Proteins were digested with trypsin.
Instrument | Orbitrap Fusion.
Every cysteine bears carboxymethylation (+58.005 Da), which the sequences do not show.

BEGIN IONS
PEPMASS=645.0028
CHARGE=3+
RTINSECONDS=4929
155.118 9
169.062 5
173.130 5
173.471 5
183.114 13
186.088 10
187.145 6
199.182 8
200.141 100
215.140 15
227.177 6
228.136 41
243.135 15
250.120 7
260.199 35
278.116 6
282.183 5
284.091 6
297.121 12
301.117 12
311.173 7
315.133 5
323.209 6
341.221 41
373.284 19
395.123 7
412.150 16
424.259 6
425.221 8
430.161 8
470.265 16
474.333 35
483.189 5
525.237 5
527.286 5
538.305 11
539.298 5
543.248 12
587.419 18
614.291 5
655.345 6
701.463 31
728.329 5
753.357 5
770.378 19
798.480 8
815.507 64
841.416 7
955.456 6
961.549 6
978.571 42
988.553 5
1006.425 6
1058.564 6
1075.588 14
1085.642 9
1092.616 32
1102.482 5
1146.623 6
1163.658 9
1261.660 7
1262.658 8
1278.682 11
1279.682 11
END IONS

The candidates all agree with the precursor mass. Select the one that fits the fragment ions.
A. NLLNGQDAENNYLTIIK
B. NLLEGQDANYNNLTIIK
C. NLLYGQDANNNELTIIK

B, i.e. NLLEGQDANYNNLTIIK.

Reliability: 0.99
Ion assignments:
m/z 186.09: internal-GQ
m/z 187.15: y3^2
m/z 199.18: internal-LL-CO
m/z 200.14: a2
m/z 215.14: internal-LT
m/z 227.18: internal-LL
m/z 228.14: b2
m/z 243.14: internal-LE
m/z 250.12: internal-NY-CO
m/z 260.20: y2
m/z 278.12: internal-NY
m/z 297.12: internal-EGQ-H2O
m/z 301.12: internal-GQD
m/z 315.13: internal-EGQ
m/z 323.21: b3-H2O
m/z 341.22: b3
m/z 373.28: y3
m/z 430.16: internal-EGQD
m/z 470.27: b4
m/z 474.33: y4
m/z 527.29: b5
m/z 587.42: y5
m/z 655.35: b6
m/z 701.46: y6
m/z 753.36: b7-NH3
m/z 770.38: b7
m/z 798.48: y7-NH3
m/z 815.51: y7
m/z 841.42: b8
m/z 955.46: b9
m/z 961.55: y8-NH3
m/z 978.57: y8
m/z 1075.59: y9-NH3
m/z 1092.62: y9
m/z 1146.62: y10-NH3
m/z 1163.66: y10
m/z 1261.66: y11-NH3
m/z 1262.66: y11-NH3 M+1
m/z 1278.68: y11
m/z 1279.68: y11 M+1